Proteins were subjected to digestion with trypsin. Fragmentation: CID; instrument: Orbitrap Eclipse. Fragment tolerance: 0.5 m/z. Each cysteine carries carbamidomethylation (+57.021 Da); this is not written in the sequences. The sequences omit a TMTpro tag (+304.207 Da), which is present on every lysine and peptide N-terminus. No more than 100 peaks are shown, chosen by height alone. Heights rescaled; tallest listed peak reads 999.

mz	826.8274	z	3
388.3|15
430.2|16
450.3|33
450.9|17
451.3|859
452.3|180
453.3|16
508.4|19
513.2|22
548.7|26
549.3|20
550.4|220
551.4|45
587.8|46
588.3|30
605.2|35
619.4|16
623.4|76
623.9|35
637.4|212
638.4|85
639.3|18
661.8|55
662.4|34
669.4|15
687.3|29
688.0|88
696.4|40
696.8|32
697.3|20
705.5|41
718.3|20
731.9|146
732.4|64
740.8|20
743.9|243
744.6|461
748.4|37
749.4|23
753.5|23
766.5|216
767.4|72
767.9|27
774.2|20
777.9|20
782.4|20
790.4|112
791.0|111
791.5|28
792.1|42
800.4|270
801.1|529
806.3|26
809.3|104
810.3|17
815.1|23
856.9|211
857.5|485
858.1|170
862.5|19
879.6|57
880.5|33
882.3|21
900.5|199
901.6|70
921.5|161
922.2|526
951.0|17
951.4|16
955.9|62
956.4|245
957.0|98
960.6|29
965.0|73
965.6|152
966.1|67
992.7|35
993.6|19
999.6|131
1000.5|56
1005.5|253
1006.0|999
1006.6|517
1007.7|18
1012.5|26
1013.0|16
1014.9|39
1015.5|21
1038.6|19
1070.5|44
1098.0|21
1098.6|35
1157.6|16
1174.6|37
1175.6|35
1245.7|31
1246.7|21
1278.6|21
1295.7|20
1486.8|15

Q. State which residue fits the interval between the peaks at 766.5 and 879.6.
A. Between the peaks lies a gap of 113.1, matching leucine or isoleucine (L/I), for which the residue mass is 113.1.

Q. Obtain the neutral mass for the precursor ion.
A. Neutral mass: 2477.460 Da; formula: (m/z − 1.00728) × 3.

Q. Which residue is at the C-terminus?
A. Lysine, symbol K.

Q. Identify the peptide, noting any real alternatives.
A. ESLQVVDVAQLLLESVK, probability 0.99

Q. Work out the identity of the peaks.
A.
y1 451.3
y1 M+1 452.3
y2 550.4
y2 M+1 551.4
b8(2+) 587.8
b9(2+) 623.4
y3 637.4
y3 M+1 638.4
b11(2+) 743.9
y4-H2O 748.4
y4 766.5
y4 M+1 767.4
b12(2+) or y12-H2O(2+) 800.4
y12(2+) 809.3
b13(2+) 857.5
y5 879.6
y5 M+1 880.5
b14(2+) 921.5
b15-H2O(2+) or b15-NH3(2+) 956.4
b6 960.6
b15(2+) 965.0
y6 992.7
y6 M+1 993.6
b16-H2O(2+) 1006.0
b8 1174.6
b9 1245.7
b9 M+1 1246.7
b11 1486.8